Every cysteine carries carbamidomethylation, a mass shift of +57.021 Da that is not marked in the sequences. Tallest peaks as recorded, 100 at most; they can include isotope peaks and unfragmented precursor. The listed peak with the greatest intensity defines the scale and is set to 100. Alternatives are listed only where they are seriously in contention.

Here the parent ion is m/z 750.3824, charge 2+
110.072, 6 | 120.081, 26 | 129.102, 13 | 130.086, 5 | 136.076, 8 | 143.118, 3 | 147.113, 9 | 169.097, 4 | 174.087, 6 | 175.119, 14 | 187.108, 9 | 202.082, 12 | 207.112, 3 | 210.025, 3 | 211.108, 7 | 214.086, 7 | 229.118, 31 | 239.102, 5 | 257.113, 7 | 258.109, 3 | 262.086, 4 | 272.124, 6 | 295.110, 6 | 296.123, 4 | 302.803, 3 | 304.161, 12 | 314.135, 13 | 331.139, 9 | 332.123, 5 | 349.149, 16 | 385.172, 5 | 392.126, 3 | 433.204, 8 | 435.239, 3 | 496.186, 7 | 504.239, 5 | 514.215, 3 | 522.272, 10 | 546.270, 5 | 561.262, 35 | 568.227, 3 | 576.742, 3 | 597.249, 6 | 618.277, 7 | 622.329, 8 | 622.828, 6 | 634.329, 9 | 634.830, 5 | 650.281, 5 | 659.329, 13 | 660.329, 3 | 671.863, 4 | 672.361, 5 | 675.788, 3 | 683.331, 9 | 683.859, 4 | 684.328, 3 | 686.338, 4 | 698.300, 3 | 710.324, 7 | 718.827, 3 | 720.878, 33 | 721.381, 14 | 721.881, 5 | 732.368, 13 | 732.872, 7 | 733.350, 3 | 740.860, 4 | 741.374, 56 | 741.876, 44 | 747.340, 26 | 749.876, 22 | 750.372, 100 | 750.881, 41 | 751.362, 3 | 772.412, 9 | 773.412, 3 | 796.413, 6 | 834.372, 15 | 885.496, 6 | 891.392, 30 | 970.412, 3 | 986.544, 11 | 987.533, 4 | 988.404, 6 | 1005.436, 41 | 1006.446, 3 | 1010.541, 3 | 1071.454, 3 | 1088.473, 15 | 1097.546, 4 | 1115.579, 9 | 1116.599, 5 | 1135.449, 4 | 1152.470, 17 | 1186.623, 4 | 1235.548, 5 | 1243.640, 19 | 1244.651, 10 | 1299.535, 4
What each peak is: H immonium at 110.07 | y1-18 at 129.10 | y1-17 at 130.09 | y1 at 147.11 | a2 at 229.12 | b2-18 at 239.10 | b2 at 257.11 | internal GAE at 258.11 | b3-18 at 296.12 | b3 at 314.14 | b4 at 385.17 | y3 at 435.24 | b5 at 514.22 | y4 at 522.27 | b6-18 at 597.25 | y11^2 at 622.33 | y11^2 isotope at 622.83 | y5 at 659.33 | y5 isotope at 660.33 | y12^2 at 671.86 | y12^2 isotope at 672.36 | p-18^2 at 741.37 | p-18^2 isotope at 741.88 | y6 at 772.41 | y6 isotope at 773.41 | y7 at 885.50 | y8 at 986.54 | y9 at 1115.58 | y10 at 1186.62 | y11 at 1243.64 | y11 isotope at 1244.65
Assignment: (ac)-DVGAETLLHSCKK
Confidence in the match: 60%

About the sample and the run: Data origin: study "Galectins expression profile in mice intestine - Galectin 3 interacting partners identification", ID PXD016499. Sampled organism(s): Mus musculus. Recorded for this sample: strain: C57BL/6; material: jejunum enterocytes. The sample was digested using trypsin. Fragmentation by HCD.